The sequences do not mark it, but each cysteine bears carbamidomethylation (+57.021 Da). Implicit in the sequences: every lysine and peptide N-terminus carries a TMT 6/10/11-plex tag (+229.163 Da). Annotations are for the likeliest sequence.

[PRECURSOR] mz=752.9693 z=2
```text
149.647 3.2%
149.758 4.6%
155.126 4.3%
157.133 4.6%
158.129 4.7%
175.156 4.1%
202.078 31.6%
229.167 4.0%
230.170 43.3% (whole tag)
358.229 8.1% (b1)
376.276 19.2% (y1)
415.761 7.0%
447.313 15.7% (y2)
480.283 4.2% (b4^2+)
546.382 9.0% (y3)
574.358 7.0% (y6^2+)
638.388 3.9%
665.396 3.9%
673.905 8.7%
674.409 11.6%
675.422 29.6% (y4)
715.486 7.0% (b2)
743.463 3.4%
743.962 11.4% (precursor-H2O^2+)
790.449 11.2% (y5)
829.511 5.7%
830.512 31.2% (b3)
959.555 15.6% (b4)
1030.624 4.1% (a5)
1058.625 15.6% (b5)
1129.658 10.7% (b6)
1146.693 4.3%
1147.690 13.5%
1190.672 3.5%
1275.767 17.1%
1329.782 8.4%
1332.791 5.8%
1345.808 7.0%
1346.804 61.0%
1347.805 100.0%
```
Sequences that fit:
- QKDEVAK 0.99
Chemical formula: C58[13C]12H120N13[15N]3O19; Monoisotopic mass: 1503.9229 Da; Explained intensity: 43%; Bond coverage: 6 of 6

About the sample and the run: Sample: Chryseobacterium sp. P567. Experimental condition: strain: WX1; material: cells; time: 24 h; medium: doxycycline degradation medium. Peptides were generated by digestion with trypsin. Data were collected with HCD fragmentation on Orbitrap Exploris 480.